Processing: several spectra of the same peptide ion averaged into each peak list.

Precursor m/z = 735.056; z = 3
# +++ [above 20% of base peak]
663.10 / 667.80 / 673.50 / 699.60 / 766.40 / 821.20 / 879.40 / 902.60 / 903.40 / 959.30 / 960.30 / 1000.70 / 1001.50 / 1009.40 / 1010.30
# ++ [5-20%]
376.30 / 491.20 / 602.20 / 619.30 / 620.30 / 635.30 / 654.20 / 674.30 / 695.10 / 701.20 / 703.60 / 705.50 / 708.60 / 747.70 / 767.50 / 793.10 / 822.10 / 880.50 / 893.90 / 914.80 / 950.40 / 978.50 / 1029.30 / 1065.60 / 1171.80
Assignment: GKTLYFSHGFSVIFKDQTK
Confidence: 0.99
Mods: none; Explained intensity: 58%; Protein: Probable ketol-acid reductoisomerase, mitochondrial (ilv5, P78827); Residues: 171-189; Organism: Schizosaccharomyces pombe; Order not fixed by the main ion series: G1-K2, S7-H8, G9-F10, Q17-T18
Annotation: y3 at 376.30 | y4 at 491.20 | y15^3+ or y5-NH3 at 602.20 | y5 at 619.30 | y11^2+ at 635.30 | b12^2+ at 663.10 | y17^3+ at 673.50 | y13^2+ at 747.70 | y6 at 766.40 | y6 iso1 at 767.50 | b14^2+ at 793.10 | y14^2+ at 821.20 | y7 at 879.40 | y7 iso1 at 880.50 | y15^2+ at 902.60 | b16^2+ at 914.80 | y16^2+ at 959.30 | y8 at 978.50 | y17^2+ at 1009.40 | b18^2+ at 1029.30 | y9 at 1065.60

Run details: Sample source (organism): Schizosaccharomyces pombe. Method used for fragmentation: CID. Low-resolution MS/MS; allow 0.5 m/z on fragment masses.